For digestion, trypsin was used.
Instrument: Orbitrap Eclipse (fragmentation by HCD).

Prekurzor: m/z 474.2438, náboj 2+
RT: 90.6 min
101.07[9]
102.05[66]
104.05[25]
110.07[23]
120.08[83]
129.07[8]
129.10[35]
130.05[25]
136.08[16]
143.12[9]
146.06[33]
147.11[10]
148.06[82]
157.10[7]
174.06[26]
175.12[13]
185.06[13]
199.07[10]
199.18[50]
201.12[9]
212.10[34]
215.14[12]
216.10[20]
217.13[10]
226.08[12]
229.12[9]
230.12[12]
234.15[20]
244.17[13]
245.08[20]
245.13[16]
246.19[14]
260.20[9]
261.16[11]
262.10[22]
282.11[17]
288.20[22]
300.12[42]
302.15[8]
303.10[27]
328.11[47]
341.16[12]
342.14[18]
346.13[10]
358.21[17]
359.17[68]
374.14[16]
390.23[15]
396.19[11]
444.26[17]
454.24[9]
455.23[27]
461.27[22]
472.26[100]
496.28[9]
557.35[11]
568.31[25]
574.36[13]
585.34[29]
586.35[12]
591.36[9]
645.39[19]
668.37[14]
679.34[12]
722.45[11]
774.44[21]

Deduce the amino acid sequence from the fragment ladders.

The precursor ion at m/z 474.2438 carries charge 2+, so its neutral mass is 946.473 Da.

y series (read from the C-terminus; start 19.018, water plus a proton):
y1 147.11: +128.09 = K
y2 234.15: +87.04 = S
y4 390.23: +156.08 = a gap, perhaps G + V
y5 461.27: +71.04 = A
y6 574.36: +113.09 = L/I
y7 645.39: +71.03 = A
y8 774.44: +129.05 = E
Beyond the last y ion, up to the whole peptide (MH+): 173.04 = M with the terminal +42.01

Take a proton (1.007) as the start and read the b series from the N-terminus:
b1 174.06: +173.05 = M with the terminal +42.01
b2 303.10: +129.04 = E
b3 374.14: +71.04 = A

Result: [Acetyl]-MEALA<156.08>SK, incomplete where a mass is shown. Any L could be I.

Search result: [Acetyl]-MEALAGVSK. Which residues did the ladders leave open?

156.08 Da is GV, whose residues add up to 156.090.
Calculated mass 946.479 Da; observed 946.473 Da.

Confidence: high
Explained peaks:
147.11	y1
234.15	y2
390.23	y4
461.27	y5
574.36	y6
645.39	y7
774.44	y8
174.06	b1
303.10	b2
374.14	b3
129.10	y1-H2O
146.06	a1
102.05	imm E
104.05	imm M